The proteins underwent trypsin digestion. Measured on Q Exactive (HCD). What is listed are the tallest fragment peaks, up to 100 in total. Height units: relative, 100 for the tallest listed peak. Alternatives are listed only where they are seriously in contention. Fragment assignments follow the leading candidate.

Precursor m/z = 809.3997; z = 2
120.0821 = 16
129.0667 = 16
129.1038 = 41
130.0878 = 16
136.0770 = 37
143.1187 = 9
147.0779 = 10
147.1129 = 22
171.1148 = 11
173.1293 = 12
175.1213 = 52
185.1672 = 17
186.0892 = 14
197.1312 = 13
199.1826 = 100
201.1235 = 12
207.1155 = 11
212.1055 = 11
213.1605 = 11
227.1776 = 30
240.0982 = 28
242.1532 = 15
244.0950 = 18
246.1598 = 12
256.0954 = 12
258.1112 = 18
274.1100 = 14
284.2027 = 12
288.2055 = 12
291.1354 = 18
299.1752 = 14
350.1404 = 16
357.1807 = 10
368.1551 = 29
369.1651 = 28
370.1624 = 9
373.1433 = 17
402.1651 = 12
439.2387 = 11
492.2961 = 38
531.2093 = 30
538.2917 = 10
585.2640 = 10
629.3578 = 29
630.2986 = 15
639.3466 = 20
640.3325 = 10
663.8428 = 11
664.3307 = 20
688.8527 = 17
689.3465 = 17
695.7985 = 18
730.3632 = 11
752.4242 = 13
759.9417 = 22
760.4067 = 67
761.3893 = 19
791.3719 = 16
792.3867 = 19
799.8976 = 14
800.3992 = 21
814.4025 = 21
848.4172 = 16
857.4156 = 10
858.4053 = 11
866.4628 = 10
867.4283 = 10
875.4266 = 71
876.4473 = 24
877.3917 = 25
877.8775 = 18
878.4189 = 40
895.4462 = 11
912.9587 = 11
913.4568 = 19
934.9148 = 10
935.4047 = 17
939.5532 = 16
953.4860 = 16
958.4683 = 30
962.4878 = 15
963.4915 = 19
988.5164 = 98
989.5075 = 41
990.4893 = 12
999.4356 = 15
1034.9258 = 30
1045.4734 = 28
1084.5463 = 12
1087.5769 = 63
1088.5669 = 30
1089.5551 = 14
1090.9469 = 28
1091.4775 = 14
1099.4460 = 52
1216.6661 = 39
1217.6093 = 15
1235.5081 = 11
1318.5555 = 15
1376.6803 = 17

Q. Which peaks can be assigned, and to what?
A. 175.1213 (y1+), 288.2055 (y2+), 492.2961 (y4+), 629.3578 (y5+), 760.4067 (y6+), 875.4266 (y7+), 988.5164 (y8+), 1087.5769 (y9+), 730.3632 (y12++), 274.1100 (b3+), 402.1651 (b4+), 531.2093 (b5+), 857.4156 (y7-H2O+), 858.4053 (y7-NH3+), 663.8428 (y11-H2O++), 664.3307 (y11-NH3++), 256.0954 (b3-H2O+), 800.3992 (precursor-H2O++), 357.1807 (int. QEV), 120.0821 (imm. F)

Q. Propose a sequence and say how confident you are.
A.
  ASDQEVLDMHGFLR	secure, 99%

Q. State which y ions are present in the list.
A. y1, y2, y4, y5, y6, y7, y8, y9 and y12.

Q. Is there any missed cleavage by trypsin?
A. There are none.